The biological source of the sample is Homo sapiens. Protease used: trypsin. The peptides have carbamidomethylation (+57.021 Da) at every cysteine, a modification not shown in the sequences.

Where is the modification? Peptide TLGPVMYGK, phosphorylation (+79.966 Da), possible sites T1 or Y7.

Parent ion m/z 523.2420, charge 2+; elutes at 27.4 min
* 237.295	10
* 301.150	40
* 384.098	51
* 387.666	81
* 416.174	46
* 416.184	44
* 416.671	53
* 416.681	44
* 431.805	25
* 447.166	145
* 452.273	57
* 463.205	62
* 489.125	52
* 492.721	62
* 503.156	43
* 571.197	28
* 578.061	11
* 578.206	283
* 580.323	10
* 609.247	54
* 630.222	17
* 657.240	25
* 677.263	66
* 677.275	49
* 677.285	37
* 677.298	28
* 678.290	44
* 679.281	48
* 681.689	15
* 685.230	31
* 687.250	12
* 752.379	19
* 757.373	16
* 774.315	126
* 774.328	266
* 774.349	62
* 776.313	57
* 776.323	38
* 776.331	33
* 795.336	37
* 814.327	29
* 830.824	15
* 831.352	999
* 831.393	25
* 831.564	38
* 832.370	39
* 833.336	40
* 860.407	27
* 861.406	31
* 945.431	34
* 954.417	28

It sits on Y7: TLGPVMY[Phospho]GK. Modification at Y7 explains y4 at 578.206, y6 at 774.328 and y7 at 831.352; modification at T1 does not.

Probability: 0.99
Fragment matches:
| m/z | ion |
|---|---|
| 387.666 | y6²⁺ |
| 416.174 | y7²⁺ |
| 447.166 | y3 |
| 571.197 | int PVMY[Phospho] |
| 578.206 | y4 |
| 677.275 | y5 |
| 774.328 | y6 |
| 814.327 | y7-NH3 |
| 831.352 | y7 |